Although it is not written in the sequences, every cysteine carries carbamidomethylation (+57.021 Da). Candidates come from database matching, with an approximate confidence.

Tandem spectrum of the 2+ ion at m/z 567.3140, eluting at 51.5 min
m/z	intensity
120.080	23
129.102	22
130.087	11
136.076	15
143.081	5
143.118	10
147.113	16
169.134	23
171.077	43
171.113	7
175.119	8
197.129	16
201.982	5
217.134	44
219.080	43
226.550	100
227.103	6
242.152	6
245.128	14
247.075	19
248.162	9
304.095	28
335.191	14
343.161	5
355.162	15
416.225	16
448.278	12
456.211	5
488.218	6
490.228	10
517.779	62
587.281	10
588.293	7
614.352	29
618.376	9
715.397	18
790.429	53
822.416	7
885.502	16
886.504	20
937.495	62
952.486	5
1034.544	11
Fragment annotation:
- y1 +K, 147.113
- y2 +T, 248.162
- y3 +S, 335.191
- y4 +I, 448.278
- y6 +AV, 618.376
- y8 +GD, 790.429
- y9 +F, 937.495
- y10 +P, 1034.544
- y10++, 517.779
- b2 +VP, 197.129
- b6, 587.281
- y1-H2O, 129.102
- y1-NH3, 130.087
- y7-H2O, 715.397
- a2, 169.134
- internal-AV-CO, 143.118
- internal-AV, 171.113
- internal-PF-CO, 217.134
- internal-PF, 245.128
- internal-GDAV, 343.161
- Imm-F, 120.080
First choice: VPFGDAVISTK
Est. probability: 99%
Modifications: none
Chemical formula: C52H84N12O16
Theoretical neutral mass: 1132.6128 Da
Matched intensity: 52%
Bonds covered: 9 of 10
Precursor neutral mass: 1132.613 Da

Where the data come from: The analysed material came from Fomitopsis pinicola. Digestion: trypsin. These spectra were measured on Orbitrap Exploris 480.